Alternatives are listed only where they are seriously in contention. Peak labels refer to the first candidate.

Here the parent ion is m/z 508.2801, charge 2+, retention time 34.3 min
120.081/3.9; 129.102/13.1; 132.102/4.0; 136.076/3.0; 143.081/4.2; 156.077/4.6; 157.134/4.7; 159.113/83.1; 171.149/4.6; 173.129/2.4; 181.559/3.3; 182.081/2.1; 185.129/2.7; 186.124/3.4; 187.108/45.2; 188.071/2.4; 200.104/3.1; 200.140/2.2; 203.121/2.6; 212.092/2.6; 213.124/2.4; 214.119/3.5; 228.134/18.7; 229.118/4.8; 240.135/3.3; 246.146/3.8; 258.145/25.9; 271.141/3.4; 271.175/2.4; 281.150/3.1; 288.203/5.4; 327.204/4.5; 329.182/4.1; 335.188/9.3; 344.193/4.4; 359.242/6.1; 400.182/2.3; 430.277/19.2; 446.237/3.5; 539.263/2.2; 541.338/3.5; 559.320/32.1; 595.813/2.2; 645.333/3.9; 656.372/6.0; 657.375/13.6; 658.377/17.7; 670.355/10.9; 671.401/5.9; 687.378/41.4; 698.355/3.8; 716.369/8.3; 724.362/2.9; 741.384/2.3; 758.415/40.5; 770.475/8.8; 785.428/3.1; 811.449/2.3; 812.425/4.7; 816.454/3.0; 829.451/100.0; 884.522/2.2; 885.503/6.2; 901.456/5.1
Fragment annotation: y1+ at 132.102; int AA at 143.081; a2+ at 159.113; b2+ at 187.108; int AQ at 200.104; b3-H2O+ at 240.135; b3+ at 258.145; int AAQ at 271.141; y2-NH3+ at 271.175; y2+ at 288.203; b4+ at 329.182; y6-H2O++ at 335.188; y6++ at 344.193; y3+ at 359.242; int AAQE at 400.182; y4+ at 430.277; y5+ at 559.320; y6-NH3+ at 670.355; y6+ at 687.378; y7-NH3+ at 741.384; y7+ at 758.415; y8-H2O+ at 811.449; y8-NH3+ at 812.425; y8+ at 829.451
Match: SVAAQEAARL [confident]
PTMs: none; Elemental formula: C42H74N14O15; From protein: Plectin (PLEC, Q15149); Residues: 2421-2430; Organism: Homo sapiens

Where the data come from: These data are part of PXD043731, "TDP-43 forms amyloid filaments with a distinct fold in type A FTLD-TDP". Sample organism: Homo sapiens. Peptides were produced with chymotrypsin as the protease. Which instrument and fragmentation? Orbitrap Eclipse and HCD.